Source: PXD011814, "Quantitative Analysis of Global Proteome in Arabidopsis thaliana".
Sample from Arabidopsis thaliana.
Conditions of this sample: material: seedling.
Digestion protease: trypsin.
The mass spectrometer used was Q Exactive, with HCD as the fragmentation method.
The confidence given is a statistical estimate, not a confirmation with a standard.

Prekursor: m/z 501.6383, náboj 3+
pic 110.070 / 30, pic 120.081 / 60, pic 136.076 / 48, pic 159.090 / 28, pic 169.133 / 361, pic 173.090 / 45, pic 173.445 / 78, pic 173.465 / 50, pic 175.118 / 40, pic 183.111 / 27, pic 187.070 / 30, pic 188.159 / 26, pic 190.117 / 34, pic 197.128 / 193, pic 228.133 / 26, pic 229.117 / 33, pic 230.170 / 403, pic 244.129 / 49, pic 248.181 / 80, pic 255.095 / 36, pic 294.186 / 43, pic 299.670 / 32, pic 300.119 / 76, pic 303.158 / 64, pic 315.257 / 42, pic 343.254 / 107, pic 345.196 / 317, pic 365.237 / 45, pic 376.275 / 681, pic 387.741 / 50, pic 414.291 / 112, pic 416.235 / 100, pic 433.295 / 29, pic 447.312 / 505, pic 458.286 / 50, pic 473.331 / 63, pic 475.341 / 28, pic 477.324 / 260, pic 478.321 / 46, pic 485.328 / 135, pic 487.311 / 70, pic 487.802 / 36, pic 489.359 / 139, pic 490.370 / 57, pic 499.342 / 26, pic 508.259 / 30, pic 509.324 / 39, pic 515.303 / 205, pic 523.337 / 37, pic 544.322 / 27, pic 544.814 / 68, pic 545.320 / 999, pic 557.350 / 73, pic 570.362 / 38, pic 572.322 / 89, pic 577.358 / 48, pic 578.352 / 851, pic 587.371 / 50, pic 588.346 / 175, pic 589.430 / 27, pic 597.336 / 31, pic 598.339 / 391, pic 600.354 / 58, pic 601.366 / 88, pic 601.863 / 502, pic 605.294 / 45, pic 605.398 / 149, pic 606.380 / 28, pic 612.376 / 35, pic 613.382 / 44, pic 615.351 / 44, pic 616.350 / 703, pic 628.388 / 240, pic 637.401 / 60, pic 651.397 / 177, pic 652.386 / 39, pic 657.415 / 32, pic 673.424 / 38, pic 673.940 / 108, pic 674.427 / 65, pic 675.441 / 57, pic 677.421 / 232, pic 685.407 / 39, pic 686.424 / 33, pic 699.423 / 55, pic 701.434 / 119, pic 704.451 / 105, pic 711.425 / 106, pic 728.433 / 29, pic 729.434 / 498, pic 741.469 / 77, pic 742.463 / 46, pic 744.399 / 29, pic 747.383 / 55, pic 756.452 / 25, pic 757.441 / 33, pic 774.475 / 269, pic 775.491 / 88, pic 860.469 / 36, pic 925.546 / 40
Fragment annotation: 376.275 is y1, 447.312 is y2, 578.352 is y3, 677.421 is y4, 774.475 is y5, 387.741 is y5 2+, 345.196 is b1, 416.235 is b2, 515.303 is b3, 616.350 is b4, 729.434 is b5, 757.441 is y5-NH3, 598.339 is b4-H2O, 711.425 is b5-H2O, 487.311 is a3, 701.434 is a5, 169.133 is internal PV-CO, 197.128 is internal PV, 230.170 is intact tag
Candidate: (+229.16)-N(+0.98)AVTIPVMAK(+229.16) [confident, 99%]
Modified residues: a TMT 6/10/11-plex tag on the N-terminus, deamidation on N1 and a TMT 6/10/11-plex tag on K10 | Error: -0.9 ppm | Bond coverage: 9 of 9 | Residues the ladder does not order: none